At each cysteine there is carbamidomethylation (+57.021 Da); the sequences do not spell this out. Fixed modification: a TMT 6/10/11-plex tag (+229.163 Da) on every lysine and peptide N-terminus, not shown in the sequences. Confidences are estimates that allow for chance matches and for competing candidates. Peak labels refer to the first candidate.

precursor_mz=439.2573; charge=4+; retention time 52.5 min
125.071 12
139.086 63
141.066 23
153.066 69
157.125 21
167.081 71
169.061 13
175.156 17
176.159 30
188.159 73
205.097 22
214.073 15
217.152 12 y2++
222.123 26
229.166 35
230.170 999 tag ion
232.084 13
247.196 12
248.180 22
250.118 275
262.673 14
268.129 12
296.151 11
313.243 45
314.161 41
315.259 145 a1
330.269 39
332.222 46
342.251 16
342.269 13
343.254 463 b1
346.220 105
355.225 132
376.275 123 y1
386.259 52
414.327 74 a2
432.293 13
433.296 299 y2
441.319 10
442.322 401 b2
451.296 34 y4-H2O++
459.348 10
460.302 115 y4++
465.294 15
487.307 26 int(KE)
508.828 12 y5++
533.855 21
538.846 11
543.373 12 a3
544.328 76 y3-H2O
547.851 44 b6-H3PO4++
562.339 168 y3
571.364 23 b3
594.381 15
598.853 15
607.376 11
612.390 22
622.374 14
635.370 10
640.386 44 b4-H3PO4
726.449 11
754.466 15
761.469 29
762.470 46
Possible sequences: {"LVES[+79.9663]PKEGK": 0.99}
Mods: phosphorylation on S4; Chemical formula: C67[13C]12H136N14[15N]3O24P; Calculated monoisotopic mass: 1752.9995 Da; Precursor error: +0.3 ppm; Cleavages seen: 8 of 8; Protein: Cyclin-L2 (CCNL2, Q96S94); Taxon: Homo sapiens; Precursor neutral mass: 1753.000 Da

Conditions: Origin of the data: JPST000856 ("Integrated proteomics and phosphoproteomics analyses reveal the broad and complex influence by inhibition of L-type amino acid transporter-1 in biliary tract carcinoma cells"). Sample species: Homo sapiens. Recorded for this sample: strain: KKU-213; material: biliary tract cancer cells; extract: IMAC phosphopeptide enrichment. Digest: trypsin. The instrument in this experiment was Q Exactive.